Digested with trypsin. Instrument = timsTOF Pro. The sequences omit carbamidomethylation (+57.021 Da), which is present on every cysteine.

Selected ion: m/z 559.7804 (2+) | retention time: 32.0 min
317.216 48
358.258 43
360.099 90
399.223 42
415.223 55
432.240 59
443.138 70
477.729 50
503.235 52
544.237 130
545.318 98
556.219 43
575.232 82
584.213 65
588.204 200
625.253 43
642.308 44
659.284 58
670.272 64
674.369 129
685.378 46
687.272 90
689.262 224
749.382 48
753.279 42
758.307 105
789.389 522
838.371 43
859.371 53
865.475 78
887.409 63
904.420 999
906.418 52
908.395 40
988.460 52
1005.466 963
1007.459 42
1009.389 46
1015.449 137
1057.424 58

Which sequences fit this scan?
LTDDEIDVAK (prob. 0.99)

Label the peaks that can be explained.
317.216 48 y3
358.258 43 none
360.099 90 internal DDE
399.223 42 internal IDVA
415.223 55 y4-NH3
432.240 59 y4
443.138 70 none
477.729 50 none
503.235 52 y9(2+)
544.237 130 none
545.318 98 y5
556.219 43 b5-H2O
575.232 82 none
584.213 65 none
588.204 200 none
625.253 43 none
642.308 44 none
659.284 58 none
670.272 64 none
674.369 129 y6
685.378 46 none
687.272 90 none
689.262 224 none
749.382 48 none
753.279 42 none
758.307 105 none
789.389 522 y7
838.371 43 none
859.371 53 none
865.475 78 none
887.409 63 y8-NH3
904.420 999 y8
906.418 52 none
908.395 40 none
988.460 52 none
1005.466 963 y9
1007.459 42 none
1009.389 46 none
1015.449 137 none
1057.424 58 none